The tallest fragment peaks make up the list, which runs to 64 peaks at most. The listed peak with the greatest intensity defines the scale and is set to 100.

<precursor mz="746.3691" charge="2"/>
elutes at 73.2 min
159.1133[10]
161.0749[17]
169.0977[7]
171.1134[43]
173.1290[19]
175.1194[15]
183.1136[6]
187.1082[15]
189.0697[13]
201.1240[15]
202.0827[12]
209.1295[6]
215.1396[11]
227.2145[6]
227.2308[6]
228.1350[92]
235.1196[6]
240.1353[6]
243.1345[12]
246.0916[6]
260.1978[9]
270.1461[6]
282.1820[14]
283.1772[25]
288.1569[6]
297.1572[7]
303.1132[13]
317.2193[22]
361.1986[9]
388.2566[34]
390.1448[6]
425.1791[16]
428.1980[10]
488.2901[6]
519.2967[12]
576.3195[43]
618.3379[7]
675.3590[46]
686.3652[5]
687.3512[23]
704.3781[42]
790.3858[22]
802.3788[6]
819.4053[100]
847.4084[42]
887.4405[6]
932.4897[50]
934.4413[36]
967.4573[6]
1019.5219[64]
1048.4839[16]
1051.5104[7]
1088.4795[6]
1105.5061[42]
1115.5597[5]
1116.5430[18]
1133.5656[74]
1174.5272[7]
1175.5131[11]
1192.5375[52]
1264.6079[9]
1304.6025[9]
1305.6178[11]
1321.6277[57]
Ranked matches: {"AVGMNSLDQGMAGLK": "99%"}
Modifications: none; Chemical formula: C61H106N18O21S2; Bonds covered: 12 of 14; From protein: YTH domain-containing family protein 2 (ythdf2, E7F1H9); Organism: Danio rerio; Observed mass: 1490.724 Da; Residues whose order the peaks leave open: A1-V2, L14-K15
Peak identities:
819.41  y8+
228.14  b3+
1133.57  y11+
1019.52  y10+
1321.63  y13+
932.49  y9+
576.32  y6+
171.11  b2+
704.38  y7+
388.26  y4+
687.35  y7-NH3+
317.22  y3+
173.13  int SL-CO
1116.54  y11-NH3+
161.07  int GM-CO
201.12  int SL
189.07  int GM
303.11  int GMN
519.30  y5+
202.08  int NS
1175.51  b12+
1264.61  y12+
1304.60  y13-NH3+
260.20  y2+
802.38  y8-NH3+
246.09  int MN
183.11  int SL-H2O
390.14  int GMNS
1115.56  y11-H2O+

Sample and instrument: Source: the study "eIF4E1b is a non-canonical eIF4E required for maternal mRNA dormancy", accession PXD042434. Sampled organism(s): Danio rerio. The peptides come from proteins digested with trypsin. Fragmentation: HCD.